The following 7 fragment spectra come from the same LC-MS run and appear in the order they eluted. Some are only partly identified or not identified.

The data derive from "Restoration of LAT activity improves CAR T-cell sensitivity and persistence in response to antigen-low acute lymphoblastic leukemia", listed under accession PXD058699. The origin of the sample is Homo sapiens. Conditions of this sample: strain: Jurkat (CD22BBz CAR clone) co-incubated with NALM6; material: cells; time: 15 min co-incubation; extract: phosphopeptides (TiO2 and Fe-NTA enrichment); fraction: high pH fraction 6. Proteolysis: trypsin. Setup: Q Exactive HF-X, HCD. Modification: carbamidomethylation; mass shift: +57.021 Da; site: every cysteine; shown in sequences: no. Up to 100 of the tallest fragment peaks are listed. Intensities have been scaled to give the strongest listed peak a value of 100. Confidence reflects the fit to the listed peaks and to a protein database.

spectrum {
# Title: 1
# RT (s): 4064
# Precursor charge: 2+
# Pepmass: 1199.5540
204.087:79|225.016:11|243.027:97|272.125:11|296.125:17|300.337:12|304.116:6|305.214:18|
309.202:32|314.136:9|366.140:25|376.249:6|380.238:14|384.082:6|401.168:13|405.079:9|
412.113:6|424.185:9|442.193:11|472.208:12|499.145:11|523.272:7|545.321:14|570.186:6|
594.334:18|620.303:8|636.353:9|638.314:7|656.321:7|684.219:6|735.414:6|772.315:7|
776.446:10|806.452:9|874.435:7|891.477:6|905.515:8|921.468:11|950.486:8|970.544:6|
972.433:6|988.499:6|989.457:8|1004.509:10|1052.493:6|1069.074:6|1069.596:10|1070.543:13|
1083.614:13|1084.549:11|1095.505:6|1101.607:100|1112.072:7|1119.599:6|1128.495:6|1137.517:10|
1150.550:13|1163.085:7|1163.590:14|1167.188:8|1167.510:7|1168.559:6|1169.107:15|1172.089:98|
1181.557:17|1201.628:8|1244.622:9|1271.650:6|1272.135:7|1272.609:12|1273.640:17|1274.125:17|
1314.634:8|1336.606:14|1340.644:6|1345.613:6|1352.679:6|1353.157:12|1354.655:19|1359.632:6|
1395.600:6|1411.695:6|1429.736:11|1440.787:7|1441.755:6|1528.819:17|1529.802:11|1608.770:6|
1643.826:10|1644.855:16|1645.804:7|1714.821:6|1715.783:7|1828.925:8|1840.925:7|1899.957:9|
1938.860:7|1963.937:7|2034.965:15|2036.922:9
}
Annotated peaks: 412.113 [y3], 499.145 [y4], 570.186 [y5], 684.219 [y6], 272.125 [b3], 656.321 [b7], 1004.509 [b10], 1429.736 [b15], 1528.819 [b16], 1643.826 [b17], 1828.925 [b19], 1899.957 [b20], 950.486 [b20++], 314.136 [y3-H3PO4], 401.168 [y4-H3PO4], 472.208 [y5-H3PO4], 772.315 [y8-H3PO4], 1840.925 [y19-H3PO4], 442.193 [b5-H2O], 638.314 [b7-H2O], 1084.549 [b11-NH3], 1150.550 [p-H3PO4++]
Best hit: VGDSTPVSEK(+4.03)PVSAAVDANASES(+79.97)P 0.75; else VGDSTPVSEK(+4.03)PVSAAVDANAS(+79.97)ESP 0.15
Species: Homo sapiens
Precursor neutral mass: 2397.093 Da

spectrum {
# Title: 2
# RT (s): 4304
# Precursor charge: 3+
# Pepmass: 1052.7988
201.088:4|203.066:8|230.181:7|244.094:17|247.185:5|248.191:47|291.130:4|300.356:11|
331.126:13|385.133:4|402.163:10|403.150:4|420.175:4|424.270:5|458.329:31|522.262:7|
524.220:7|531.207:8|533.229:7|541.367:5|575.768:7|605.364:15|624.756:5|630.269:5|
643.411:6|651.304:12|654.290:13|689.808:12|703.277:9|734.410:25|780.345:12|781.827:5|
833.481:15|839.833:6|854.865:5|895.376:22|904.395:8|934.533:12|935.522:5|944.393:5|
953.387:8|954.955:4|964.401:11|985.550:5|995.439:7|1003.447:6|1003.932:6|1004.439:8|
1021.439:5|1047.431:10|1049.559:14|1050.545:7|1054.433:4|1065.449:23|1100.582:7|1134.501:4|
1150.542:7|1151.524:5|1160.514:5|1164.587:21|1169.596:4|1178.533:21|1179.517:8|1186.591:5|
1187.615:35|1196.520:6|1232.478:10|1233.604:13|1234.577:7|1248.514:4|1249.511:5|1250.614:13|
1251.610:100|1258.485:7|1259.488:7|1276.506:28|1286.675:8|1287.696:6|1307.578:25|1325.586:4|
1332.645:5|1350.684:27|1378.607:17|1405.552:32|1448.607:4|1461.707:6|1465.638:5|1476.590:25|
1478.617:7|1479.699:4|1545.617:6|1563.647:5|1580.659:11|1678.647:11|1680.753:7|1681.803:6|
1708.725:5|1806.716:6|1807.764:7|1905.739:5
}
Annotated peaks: 248.191 [y2], 458.329 [y4], 605.364 [y5], 734.410 [y6], 833.481 [y7], 934.533 [y8], 1049.559 [y9], 1164.587 [y10], 1251.610 [y11], 1350.684 [y12], 522.262 [b4], 651.304 [b5], 780.345 [b6], 895.376 [b7], 1276.506 [b10], 1405.552 [b11], 703.277 [b11++], 1476.590 [b12], 1678.647 [b14], 839.833 [b14++], 1806.716 [b15], 953.387 [b16++], 1054.433 [b18++], 230.181 [y2-H2O], 541.367 [y5-CH4SO], 985.550 [y9-CH4SO], 1100.582 [y10-CH4SO], 1187.615 [y11-CH4SO], 1233.604 [y11-H2O], 1234.577 [y11-NH3], 1286.675 [y12-CH4SO], 1332.645 [y12-H2O], 1461.707 [y13-NH3], 964.401 [b8-H3PO4], 1065.449 [b9-H3PO4], 533.229 [b9-H3PO4++], 1178.533 [b10-H3PO4], 1258.485 [b10-H2O], 1259.488 [b10-NH3], 1307.578 [b11-H3PO4], 654.290 [b11-H3PO4++], 1378.607 [b12-H3PO4], 689.808 [b12-H3PO4++], 1465.638 [b13-H3PO4], 1545.617 [b13-H2O], 1580.659 [b14-H3PO4], 1708.725 [b15-H3PO4], 854.865 [b15-H3PO4++], 904.395 [b16-H3PO4++], 944.393 [b16-H2O++], 1248.514 [a10], 201.088 [internal-EA], 203.066 [internal-SD], 244.094 [internal-DQ], 331.126 [internal-SDQ], 402.163 [internal-ASDQ], 403.150 [internal-EASD], 1249.511 [a10 isotope]
Best hit: TR(+6.02)EEEEDS(+79.97)TIEASDQVSDDTVEM(+15.99)PLPK(+4.03) 0.90; else TR(+6.02)EEEEDST(+79.97)IEASDQVSDDTVEM(+15.99)PLPK(+4.03) 0.10
Error: +3.9 ppm
Bonds covered: 18 of 26
Species: Homo sapiens
Precursor neutral mass: 3155.375 Da
Stretches of unproven order: T1-E4, S8-I10, S13-D14, P24-L25, P26-K27

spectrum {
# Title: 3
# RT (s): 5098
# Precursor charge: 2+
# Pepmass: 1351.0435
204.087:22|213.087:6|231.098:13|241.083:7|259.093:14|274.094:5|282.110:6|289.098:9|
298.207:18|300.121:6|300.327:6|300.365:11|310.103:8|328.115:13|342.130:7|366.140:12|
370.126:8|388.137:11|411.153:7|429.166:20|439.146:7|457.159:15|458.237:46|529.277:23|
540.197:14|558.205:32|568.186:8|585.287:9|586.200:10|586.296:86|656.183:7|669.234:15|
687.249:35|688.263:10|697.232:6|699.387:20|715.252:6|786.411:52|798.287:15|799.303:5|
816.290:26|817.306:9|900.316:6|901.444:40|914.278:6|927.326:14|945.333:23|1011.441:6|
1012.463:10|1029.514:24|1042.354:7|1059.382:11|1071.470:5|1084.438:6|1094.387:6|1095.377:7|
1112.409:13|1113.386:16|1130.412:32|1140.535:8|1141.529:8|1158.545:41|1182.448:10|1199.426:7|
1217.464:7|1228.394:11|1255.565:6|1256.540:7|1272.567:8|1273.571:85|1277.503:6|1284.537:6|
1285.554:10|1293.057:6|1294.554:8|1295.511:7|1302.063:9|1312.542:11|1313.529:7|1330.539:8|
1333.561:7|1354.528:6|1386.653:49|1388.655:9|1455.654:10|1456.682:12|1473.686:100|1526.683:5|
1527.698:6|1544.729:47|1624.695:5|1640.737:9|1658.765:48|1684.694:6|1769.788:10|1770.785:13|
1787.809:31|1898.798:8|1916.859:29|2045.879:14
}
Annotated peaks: 298.207 [y2], 458.237 [y3], 529.277 [y4], 586.296 [y5], 699.387 [y6], 786.411 [y7], 901.444 [y8], 1029.514 [y9], 1158.545 [y10], 1273.571 [y11], 1386.653 [y12], 1473.686 [y13], 1544.729 [y14], 1658.765 [y15], 1787.809 [y16], 1916.859 [y17], 2045.879 [y18], 231.098 [b2], 656.183 [b5], 914.278 [b7], 1228.394 [b10], 1012.463 [y9-NH3], 1140.535 [y10-H2O], 1141.529 [y10-NH3], 1255.565 [y11-H2O], 1256.540 [y11-NH3], 1527.698 [y14-NH3], 1640.737 [y15-H2O], 1769.788 [y16-H2O], 1770.785 [y16-NH3], 213.087 [b2-H2O], 300.121 [b3-H3PO4], 429.166 [b4-H3PO4], 558.205 [b5-H3PO4], 687.249 [b6-H3PO4], 816.290 [b7-H3PO4], 945.333 [b8-H3PO4], 1059.382 [b9-H3PO4], 1130.412 [b10-H3PO4], 1217.464 [b11-H3PO4], 1330.539 [b12-H3PO4], 1302.063 [p-H3PO4++], 241.083 [internal-EE-H2O], 259.093 [internal-EE], 289.098 [internal-GAC], 370.126 [internal-EEE-H2O], 388.137 [internal-EEE]
Best hit: TES(+79.97)EEEEENASLDEQDSLGACFK(+4.03) 0.98
Error: +5.7 ppm
Bonds covered: 18 of 22
Species: Homo sapiens
Precursor neutral mass: 2700.072 Da
Stretches of unproven order: T1-E2, S3-E5, F22-K23

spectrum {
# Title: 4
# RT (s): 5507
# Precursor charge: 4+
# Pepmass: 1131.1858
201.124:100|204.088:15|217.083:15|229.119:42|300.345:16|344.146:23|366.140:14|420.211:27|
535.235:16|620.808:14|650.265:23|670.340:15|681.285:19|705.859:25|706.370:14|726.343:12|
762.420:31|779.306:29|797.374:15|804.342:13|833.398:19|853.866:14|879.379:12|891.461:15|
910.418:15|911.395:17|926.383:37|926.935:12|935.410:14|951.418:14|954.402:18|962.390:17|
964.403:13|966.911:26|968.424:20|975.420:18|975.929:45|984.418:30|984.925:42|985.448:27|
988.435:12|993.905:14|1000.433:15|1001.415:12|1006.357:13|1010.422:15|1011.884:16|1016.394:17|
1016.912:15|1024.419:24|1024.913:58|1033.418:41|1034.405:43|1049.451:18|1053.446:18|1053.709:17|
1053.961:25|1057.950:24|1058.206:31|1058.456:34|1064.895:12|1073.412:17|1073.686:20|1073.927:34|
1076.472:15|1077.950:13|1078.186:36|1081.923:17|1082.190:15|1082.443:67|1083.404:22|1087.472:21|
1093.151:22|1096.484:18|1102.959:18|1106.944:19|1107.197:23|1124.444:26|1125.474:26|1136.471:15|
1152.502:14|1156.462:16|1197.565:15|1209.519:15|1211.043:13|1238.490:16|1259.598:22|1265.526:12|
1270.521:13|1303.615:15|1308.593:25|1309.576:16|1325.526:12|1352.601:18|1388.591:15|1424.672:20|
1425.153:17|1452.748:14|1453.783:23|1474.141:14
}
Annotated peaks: 420.211 [y4], 535.235 [y5], 650.265 [y6], 779.306 [y7], 926.383 [y8], 229.119 [b2], 344.146 [b3], 1083.404 [b9], 1325.526 [b11], 1016.912 [b17++], 1124.444 [y10-H3PO4], 1238.490 [y11-H3PO4], 804.342 [b14-H3PO4++], 853.866 [b15-H3PO4++], 910.418 [b16-H3PO4++], 1096.484 [b19-H3PO4++], 1136.471 [b19-H2O++], 201.124 [a2]
Best hit: DLDEEGS(+79.97)EKELHENVLDKELEENDS(+79.97)ENS(+79.97)EFEDDGSEK 0.80
Precursor neutral mass: 4520.714 Da

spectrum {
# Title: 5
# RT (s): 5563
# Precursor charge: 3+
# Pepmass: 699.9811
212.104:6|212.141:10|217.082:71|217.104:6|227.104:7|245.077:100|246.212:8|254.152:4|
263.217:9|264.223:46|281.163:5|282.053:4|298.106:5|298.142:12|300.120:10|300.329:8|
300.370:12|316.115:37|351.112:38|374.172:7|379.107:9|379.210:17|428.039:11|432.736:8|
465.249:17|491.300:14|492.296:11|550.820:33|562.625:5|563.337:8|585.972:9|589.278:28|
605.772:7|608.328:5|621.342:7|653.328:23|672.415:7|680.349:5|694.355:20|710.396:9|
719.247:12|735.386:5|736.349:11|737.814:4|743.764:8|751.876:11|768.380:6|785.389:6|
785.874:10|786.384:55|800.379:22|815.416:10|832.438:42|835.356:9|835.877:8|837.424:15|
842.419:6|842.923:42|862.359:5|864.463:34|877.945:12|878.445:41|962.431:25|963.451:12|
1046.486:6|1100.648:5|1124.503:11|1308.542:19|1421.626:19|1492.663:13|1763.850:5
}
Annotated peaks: 264.223 [y2], 563.337 [y5], 710.396 [y6], 1100.648 [y9], 550.820 [y9++], 608.328 [y10++], 694.355 [y12++], 751.876 [y13++], 835.356 [y14++], 245.077 [b2], 316.115 [b3], 246.212 [y2-H2O], 786.384 [y14-H3PO4++], 842.923 [y15-H3PO4++], 878.445 [y16-H3PO4++], 298.106 [b3-H2O], 217.082 [a2], 300.120 [internal-PSD]
Best hit: DEALS(+79.97)DGDDLR(+6.02)DFPSDLK(+4.03) 0.99
Error: +1.4 ppm
Bonds covered: 10 of 17
Species: Homo sapiens
Precursor neutral mass: 2096.921 Da
Stretches of unproven order: D1-E2, G7-D8, L10-D12, P14-D16, L17-K18

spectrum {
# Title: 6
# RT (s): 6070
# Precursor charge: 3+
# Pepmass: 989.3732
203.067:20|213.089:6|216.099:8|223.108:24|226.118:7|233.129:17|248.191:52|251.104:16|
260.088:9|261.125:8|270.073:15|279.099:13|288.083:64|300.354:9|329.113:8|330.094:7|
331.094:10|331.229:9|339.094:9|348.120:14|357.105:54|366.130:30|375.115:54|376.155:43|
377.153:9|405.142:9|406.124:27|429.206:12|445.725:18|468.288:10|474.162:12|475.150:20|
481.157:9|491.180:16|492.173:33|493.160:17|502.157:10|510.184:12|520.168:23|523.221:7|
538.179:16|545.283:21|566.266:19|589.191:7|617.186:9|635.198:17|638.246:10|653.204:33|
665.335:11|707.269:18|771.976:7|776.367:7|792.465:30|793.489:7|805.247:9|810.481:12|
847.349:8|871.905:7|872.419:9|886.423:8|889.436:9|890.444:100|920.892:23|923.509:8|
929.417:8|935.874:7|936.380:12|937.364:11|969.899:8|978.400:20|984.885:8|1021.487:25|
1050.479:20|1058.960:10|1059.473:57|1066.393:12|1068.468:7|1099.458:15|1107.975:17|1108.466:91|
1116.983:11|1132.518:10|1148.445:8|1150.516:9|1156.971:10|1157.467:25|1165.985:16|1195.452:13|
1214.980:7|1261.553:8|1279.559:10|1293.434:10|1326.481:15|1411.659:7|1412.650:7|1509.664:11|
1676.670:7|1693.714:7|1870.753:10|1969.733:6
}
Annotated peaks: 248.191 [y2], 429.206 [y3], 566.266 [y4], 665.335 [y5], 890.444 [y7], 445.725 [y7++], 1021.487 [y8], 1150.516 [y9], 1279.559 [y10], 1509.664 [y12], 1157.467 [y18++], 1214.980 [y19++], 288.083 [b3], 375.115 [b4], 538.179 [b5], 653.204 [b6], 331.229 [y3-H3PO4], 468.288 [y4-H3PO4], 776.367 [y6-NH3], 792.465 [y7-H3PO4], 923.509 [y8-H3PO4], 1132.518 [y9-H2O], 1261.553 [y10-H2O], 1693.714 [y14-H3PO4], 847.349 [y14-H3PO4++], 920.892 [y15-H3PO4++], 978.400 [y16-H3PO4++], 1108.466 [y18-H3PO4++], 1148.445 [y18-H2O++], 1165.985 [y19-H3PO4++], 270.073 [b3-H2O], 357.105 [b4-H2O], 520.168 [b5-H2O], 635.198 [b6-H2O], 260.088 [a3], 510.184 [a5], 203.067 [internal-DS], 213.089 [internal-DP], 223.108 [internal-SY-CO], 226.118 [internal-PQ], 233.129 [internal-PY-CO], 251.104 [internal-SY], 261.125 [internal-PY], 279.099 [internal-YD], 348.120 [internal-DSY-H2O], 366.130 [internal-DSY], 481.157 [internal-DSYD], 491.180 [internal-DPYD], 523.221 [internal-PYDF], 805.247 [internal-PYDFS(+79.97)D]
Best hit: DGDSYDPYDFS(+79.97)DTEEEMPQVHT(+79.97)PK(+4.03) 0.90; else DGDSYDPYDFSDT(+79.97)EEEMPQVHT(+79.97)PK(+4.03) 0.05
Error: +3.8 ppm
Bonds covered: 13 of 23
Species: Homo sapiens
Precursor neutral mass: 2965.098 Da
Stretches of unproven order: D1-D3, P7-D12, T13-E14, P18-Q19, P23-K24

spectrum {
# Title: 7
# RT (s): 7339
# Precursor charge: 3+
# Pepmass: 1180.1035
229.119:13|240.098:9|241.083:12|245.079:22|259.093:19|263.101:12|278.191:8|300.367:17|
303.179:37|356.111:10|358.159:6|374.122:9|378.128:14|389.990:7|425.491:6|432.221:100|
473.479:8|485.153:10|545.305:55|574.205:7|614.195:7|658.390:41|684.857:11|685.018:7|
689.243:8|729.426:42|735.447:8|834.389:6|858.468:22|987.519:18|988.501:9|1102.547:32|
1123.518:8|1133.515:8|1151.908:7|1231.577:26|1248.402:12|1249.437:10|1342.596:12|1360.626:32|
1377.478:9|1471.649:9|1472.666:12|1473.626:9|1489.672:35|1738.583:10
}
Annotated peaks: 303.179 [y2], 432.221 [y3], 545.305 [y4], 658.390 [y5], 729.426 [y6], 858.468 [y7], 987.519 [y8], 1102.547 [y9], 1231.577 [y10], 1360.626 [y11], 1489.672 [y12], 229.119 [b2], 1471.649 [y12-H2O], 241.083 [internal-EE-H2O], 245.079 [internal-ED], 259.093 [internal-EE], 263.101 [internal-DF], 356.111 [internal-EED-H2O], 358.159 [internal-LED], 374.122 [internal-EED], 378.128 [internal-DFD]
Best hit: VEQES(+79.97)S(+79.97)S(+79.97)DDNLEDFDVEEEDEEALIEQR 0.75
Precursor neutral mass: 3537.289 Da